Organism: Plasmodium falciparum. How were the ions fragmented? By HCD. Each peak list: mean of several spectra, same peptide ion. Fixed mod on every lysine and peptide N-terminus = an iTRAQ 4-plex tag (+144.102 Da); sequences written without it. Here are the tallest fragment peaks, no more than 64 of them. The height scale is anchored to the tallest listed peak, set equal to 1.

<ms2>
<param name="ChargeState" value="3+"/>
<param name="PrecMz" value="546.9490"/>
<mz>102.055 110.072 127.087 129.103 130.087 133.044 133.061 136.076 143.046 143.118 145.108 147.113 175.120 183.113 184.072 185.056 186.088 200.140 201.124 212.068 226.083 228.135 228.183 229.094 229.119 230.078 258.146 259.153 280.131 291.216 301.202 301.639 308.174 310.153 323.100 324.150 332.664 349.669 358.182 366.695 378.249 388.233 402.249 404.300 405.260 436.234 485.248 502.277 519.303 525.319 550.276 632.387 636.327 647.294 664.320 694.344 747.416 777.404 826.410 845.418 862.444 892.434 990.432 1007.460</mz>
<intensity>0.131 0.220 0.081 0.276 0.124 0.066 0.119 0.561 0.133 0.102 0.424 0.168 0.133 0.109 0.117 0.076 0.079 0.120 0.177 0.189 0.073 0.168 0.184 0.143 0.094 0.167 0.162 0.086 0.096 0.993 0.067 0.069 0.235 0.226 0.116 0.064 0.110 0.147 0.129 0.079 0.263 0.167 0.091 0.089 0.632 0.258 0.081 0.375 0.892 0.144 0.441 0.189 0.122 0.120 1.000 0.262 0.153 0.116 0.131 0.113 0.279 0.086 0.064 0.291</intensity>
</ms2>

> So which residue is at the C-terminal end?
Residue: lysine (K).

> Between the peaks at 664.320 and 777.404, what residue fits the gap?
The gap equals 113.084 and corresponds to leucine or isoleucine (L/I), which has a residue mass of 113.084.

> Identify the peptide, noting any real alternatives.
YQNNIDDINNK [99%]

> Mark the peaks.
291.216 → y_1
405.260 → y_2
519.303 → y_3
632.387 → y_4
747.416 → y_5
862.444 → y_6
308.174 → b_1
436.234 → b_2
550.276 → b_3
664.320 → b_4
777.404 → b_5
892.434 → b_6
1007.460 → b_7
388.233 → y_2-NH3
502.277 → y_3-NH3
845.418 → y_6-NH3
647.294 → b_4-NH3
990.432 → b_7-NH3
636.327 → a_4
200.140 → NI-CO internal
201.124 → ID-CO internal
228.135 → NI internal
229.094 → NN internal
229.119 → ID internal
136.076 → Y immonium
145.108 → intact tag

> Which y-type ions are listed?
y1, y2, y3, y4, y5 and y6.